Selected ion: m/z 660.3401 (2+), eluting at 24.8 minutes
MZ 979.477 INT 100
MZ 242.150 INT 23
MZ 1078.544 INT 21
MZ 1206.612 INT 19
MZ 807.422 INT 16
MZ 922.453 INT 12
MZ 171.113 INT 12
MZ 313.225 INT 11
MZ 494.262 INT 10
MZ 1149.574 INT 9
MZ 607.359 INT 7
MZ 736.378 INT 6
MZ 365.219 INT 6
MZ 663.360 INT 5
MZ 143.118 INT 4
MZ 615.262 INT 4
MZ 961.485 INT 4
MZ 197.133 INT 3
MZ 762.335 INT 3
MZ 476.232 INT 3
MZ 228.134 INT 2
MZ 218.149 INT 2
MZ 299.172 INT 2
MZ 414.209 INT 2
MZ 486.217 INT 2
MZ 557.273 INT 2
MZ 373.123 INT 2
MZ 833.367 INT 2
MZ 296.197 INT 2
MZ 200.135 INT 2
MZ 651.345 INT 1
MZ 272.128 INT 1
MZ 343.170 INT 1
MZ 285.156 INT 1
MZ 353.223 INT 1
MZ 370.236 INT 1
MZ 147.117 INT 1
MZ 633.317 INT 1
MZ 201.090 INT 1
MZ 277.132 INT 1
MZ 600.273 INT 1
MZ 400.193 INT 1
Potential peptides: unidentified

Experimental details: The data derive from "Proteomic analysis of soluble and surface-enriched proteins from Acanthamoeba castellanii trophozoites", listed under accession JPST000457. Experimental condition: organism: Acanthamoeba castellanii; material: trophozoite cells; method: SDS-PAGE gel bands, nanoESI LC-MS/MS. The peptides result from digestion with trypsin.